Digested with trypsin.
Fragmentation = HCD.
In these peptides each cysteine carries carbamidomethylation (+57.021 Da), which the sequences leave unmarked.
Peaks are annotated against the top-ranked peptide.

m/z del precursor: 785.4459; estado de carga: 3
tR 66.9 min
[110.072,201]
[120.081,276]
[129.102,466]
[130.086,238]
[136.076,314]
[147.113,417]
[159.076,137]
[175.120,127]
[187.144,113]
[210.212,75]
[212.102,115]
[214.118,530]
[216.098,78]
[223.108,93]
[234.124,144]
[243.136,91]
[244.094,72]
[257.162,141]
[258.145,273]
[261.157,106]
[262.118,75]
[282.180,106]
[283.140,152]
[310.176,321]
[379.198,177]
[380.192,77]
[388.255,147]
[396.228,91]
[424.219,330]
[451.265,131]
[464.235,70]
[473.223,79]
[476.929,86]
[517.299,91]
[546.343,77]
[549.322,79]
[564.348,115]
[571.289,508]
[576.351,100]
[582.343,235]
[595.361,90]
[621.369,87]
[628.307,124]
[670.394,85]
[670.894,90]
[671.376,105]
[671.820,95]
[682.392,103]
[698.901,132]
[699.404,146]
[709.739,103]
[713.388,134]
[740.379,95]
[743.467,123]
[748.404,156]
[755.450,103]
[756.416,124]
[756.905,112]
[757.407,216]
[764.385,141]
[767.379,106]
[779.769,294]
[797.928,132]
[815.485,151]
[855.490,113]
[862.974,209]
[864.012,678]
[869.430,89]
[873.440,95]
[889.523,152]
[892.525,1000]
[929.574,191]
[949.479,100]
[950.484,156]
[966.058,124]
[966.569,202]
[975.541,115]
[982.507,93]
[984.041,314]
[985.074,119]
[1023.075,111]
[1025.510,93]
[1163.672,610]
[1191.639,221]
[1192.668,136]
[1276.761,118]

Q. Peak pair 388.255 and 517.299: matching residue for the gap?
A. Gap 129.044: glutamate (E), residue mass 129.043.

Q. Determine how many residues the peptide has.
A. It has 22 residues.

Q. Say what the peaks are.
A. 147.113 -> y1 +K | 388.255 -> y3 +IQ | 517.299 -> y4 +E | 743.467 -> y6 +LL | 929.574 -> y8 +SV | 1163.672 -> y10 +PH | 582.343 -> y10 2+ | 1276.761 -> y11 +L | 815.485 -> y15 2+ | 864.012 -> y16 2+ +P | 892.525 -> y17 2+ +G | 966.058 -> y18 2+ +F | 1023.075 -> y19 2+ +N | 682.392 -> y19 3+ | 310.176 -> b3 +(-17.03)-QVV | 424.219 -> b4 +N | 571.289 -> b5 +F | 628.307 -> b6 +G | 950.484 -> b10 | 1191.639 -> b12 +KL | 713.388 -> b14 2+ +PH | 756.905 -> b15 2+ +S | 862.974 -> b17 2+ +VL | 984.041 -> b19 2+ +LE | 129.102 -> y1-H2O | 130.086 -> y1-NH3 | 257.162 -> y2-H2O | 258.145 -> y2-NH3 | 855.490 -> y16-NH3 2+ | 797.928 -> b16-NH3 2+ | 282.180 -> a3 | 779.769 -> prec-NH3 3+ | 212.102 -> internal-GPG | 214.118 -> internal-VN | 234.124 -> internal-NF-CO | 262.118 -> internal-NF | 451.265 -> internal-PGPAK | 564.348 -> internal-PGPAKL | 110.072 -> H immonium | 120.081 -> F immonium

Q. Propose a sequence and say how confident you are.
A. {"(-17.03)-QVVNFGPGPAKLPHSVLLEIQK": 0.99}